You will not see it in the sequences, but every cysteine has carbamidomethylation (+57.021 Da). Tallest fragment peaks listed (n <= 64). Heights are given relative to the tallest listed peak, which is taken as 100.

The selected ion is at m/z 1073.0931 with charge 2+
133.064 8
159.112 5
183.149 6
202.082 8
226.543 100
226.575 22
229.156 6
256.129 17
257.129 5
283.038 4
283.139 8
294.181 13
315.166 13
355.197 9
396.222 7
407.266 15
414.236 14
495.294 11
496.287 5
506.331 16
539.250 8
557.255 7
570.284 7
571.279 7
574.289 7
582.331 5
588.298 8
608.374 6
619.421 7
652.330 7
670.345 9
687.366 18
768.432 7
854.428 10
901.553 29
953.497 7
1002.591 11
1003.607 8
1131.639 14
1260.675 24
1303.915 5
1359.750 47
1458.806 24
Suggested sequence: VSSVSNLVVEETPNAIVIFK, 0.99
Molecular formula: C97H161N23O31 | Source protein: Ferredoxin (CBS1_01760, A0ABX5QQ45) | Position in protein: 415-434 | Protein's organism: Fervidobacterium changbaicum | Precursor neutral mass: 2144.172 Da | Residues whose order the peaks leave open: V1-N6, P13-A15, F19-K20
Annotated peaks: 294.18 [y2]; 407.27 [y3]; 506.33 [y4]; 619.42 [y5]; 901.55 [y8]; 1002.59 [y9]; 1131.64 [y10]; 1260.68 [y11]; 1359.75 [y12]; 1458.81 [y13]; 574.29 [b6]; 687.37 [b7]; 256.13 [b3-H2O]; 355.20 [b4-H2O]; 557.26 [b6-NH3]; 670.35 [b7-NH3]; 768.43 [b8-H2O]; 159.11 [a2]; 202.08 [SN internal]; 283.14 [PNA internal]; 315.17 [SNL internal]; 396.22 [PNAI internal]; 414.24 [VSNL internal]; 495.29 [PNAIV internal]; 608.37 [PNAIVI internal]

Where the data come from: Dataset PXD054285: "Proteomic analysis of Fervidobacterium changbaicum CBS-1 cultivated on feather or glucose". This one is from Fervidobacterium changbaicum. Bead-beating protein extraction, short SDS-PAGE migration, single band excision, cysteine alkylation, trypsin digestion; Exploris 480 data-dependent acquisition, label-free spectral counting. Recorded for this sample: strain: CBS-1; genome: CP026721. The peptides come from proteins digested with trypsin. Data acquired on Orbitrap Exploris 480.